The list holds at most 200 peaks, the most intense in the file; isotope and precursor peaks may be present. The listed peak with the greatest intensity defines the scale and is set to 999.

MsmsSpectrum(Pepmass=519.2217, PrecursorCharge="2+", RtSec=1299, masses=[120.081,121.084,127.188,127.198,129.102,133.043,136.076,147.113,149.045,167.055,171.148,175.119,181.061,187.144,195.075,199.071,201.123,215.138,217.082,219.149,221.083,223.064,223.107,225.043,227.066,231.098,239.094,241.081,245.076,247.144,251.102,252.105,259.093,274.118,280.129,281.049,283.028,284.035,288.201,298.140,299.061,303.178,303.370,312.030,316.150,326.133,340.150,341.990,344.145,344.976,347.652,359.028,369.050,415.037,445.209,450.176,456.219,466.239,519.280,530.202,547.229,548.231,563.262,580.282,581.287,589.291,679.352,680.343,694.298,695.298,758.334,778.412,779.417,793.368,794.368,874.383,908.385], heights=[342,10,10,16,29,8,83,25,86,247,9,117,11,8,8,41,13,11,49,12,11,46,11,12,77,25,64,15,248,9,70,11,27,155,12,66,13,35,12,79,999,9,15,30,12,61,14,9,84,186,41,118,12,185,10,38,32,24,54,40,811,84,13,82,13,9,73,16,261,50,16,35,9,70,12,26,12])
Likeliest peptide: EDVFPC(cam)DR, probability 99%
Modified residues: carbamidomethylation on C6 | Theoretical neutral mass: 1036.4284 Da | Mass error: +0.4 ppm | Share of listed intensity explained: 46% | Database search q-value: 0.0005 | Precursor neutral mass: 1036.429 Da | Order taken from the database: C6-D7
Peak assignments: 547.229 (y4) | 120.081 (immonium F) | 694.298 (y5) | 245.076 (b2) | 274.118 (y4(2+)) | 175.119 (y1) | 344.145 (b3) | 548.231 (y4 M+1) | 227.066 (b2-18) | 793.368 (y6) | 326.133 (b3-18) | 695.298 (y5 M+1) | 217.082 (a2) | 347.652 (y5(2+)) | 530.202 (y4-17) | 450.176 (y3) | 219.149 (int VF-28) | 794.368 (y6 M+1) | 908.385 (y7) | 316.150 (a3) | 121.084 (immonium F M+1) | 247.144 (int VF) | 133.043 (immonium C(cam))

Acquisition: The protease here was trypsin. Fragmentation type: HCD.